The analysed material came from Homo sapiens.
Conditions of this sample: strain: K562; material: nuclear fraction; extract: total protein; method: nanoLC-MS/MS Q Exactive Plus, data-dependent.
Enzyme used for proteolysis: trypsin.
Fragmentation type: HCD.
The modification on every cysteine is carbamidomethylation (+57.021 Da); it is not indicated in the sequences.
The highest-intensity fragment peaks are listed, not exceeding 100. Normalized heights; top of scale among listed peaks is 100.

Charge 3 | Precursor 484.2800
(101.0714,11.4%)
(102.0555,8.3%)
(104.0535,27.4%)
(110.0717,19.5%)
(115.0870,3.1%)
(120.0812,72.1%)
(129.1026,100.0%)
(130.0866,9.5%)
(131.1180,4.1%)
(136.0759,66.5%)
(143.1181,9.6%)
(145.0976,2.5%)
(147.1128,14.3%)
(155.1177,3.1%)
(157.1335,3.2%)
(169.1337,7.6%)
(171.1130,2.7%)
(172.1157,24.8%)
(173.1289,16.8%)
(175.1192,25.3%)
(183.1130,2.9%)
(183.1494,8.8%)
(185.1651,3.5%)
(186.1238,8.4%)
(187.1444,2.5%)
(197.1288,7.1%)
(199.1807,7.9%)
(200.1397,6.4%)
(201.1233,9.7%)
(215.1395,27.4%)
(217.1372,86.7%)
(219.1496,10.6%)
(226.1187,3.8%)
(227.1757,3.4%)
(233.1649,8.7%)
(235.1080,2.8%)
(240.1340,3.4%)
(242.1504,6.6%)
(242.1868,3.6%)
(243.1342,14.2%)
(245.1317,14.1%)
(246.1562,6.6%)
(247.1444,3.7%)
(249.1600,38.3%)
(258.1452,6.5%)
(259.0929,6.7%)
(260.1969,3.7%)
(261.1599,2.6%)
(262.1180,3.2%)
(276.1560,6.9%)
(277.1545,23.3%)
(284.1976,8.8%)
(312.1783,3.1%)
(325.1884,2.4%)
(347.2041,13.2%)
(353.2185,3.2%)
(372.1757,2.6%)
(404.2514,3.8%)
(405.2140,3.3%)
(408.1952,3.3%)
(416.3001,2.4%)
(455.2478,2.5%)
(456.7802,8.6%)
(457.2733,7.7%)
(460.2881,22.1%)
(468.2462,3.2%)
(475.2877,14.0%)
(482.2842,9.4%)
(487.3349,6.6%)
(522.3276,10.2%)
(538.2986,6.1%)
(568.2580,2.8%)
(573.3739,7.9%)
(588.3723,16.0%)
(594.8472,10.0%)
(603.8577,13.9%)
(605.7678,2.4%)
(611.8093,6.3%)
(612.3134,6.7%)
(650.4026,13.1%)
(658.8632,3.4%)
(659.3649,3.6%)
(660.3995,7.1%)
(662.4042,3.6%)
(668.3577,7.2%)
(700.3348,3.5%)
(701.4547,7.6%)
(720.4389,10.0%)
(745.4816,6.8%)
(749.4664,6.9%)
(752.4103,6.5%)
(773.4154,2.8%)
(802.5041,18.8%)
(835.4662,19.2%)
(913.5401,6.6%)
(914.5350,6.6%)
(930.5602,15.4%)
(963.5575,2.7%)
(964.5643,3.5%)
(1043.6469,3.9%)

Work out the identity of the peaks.
147.1128 = y1, 276.1560 = y2, 404.2514 = y3, 475.2877 = y4, 588.3723 = y5, 701.4547 = y6, 802.5041 = y7, 930.5602 = y8, 1043.6469 = y9, 522.3276 = y9^2, 603.8577 = y10^2, 660.3995 = y11^2, 245.1317 = b2, 408.1952 = b3, 129.1026 = y1-H2O, 130.0866 = y1-NH3, 258.1452 = y2-H2O, 457.2733 = y4-H2O, 913.5401 = y8-NH3, 456.7802 = y8-H2O^2, 594.8472 = y10-H2O^2, 217.1372 = a2, 405.2140 = YLQ internal, 101.0714 = imm. Q, 102.0555 = imm. E, 104.0535 = imm. M, 136.0759 = imm. Y

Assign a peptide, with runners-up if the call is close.
MIYLQTLLAKEK (strong, 90%)